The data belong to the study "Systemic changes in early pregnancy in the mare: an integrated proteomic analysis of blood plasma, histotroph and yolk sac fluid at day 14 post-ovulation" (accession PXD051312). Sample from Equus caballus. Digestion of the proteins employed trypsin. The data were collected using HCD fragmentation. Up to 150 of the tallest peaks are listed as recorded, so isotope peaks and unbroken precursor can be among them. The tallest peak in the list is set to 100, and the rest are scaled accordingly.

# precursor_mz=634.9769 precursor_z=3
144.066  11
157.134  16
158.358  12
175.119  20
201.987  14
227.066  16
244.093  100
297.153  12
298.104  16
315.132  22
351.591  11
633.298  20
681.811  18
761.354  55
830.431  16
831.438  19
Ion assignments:
175.119	y1
227.066	b2-NH3
244.093	b2
298.104	b3-NH3
315.132	b3
633.298	y5
681.811	y11++
761.354	y6
830.431	y14++
Best candidate: DQALLEEQSKQQSNER
Confidence: very likely, 90%
Molecular formula: C76H127N25O32
Calculated monoisotopic mass: 1901.9079 Da
Precursor mass error: +0.5 ppm
Intensity explained: 75%
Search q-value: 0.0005
Species: Equus caballus
Residues the ladder does not order: D1-Q2, E6-K10, Q12-E15